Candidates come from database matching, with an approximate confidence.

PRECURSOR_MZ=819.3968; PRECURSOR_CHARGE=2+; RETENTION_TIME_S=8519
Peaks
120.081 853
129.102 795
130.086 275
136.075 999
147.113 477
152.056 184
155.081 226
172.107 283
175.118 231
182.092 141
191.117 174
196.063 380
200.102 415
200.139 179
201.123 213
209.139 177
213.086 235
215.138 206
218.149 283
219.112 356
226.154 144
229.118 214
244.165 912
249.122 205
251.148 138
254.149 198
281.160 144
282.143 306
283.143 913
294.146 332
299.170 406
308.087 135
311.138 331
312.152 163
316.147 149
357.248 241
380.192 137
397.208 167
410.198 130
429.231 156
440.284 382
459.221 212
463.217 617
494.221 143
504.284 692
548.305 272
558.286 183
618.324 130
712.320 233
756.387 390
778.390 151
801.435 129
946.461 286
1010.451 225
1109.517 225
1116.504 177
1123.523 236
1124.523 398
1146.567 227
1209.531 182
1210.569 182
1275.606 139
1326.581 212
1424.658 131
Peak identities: 147.113 -> y1 +K | 294.146 -> y2 +M(ox) | 504.284 -> y4 +PL | 618.324 -> y5 +N | 1010.451 -> y8 +NDY | 1109.517 -> y9 +V | 1210.569 -> y10 +T | 200.102 -> b2 +QA | 299.170 -> b3 +V | 129.102 -> y1-H2O | 130.086 -> y1-NH3 | 440.284 -> y4-CH4SO | 946.461 -> y8-CH4SO | 1146.567 -> y10-CH4SO | 1275.606 -> y11-CH4SO | 182.092 -> b2-H2O | 281.160 -> b3-H2O | 282.143 -> b3-NH3 | 410.198 -> b4-H2O | 1116.504 -> b10-H2O | 172.107 -> a2 | 429.231 -> internal VETV | 136.075 -> imm Y
Likeliest peptide: QAVETVNDYNPLM(ox)K
Conf.: 99%
Chemical formula: C70H112N18O25S
Error: +1.4 ppm
Bond coverage: 9 of 13
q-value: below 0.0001
Protein: Cytoplasmic dynein 1 heavy chain 1 (dync1h1, Q2LEK1)
Protein positions: 323-336
Organism: Danio rerio
Observed mass: 1636.779 Da

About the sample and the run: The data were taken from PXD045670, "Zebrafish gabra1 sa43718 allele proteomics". The sample was sourced from Danio rerio. Digestion enzyme: trypsin. MS/MS acquired on Q Exactive.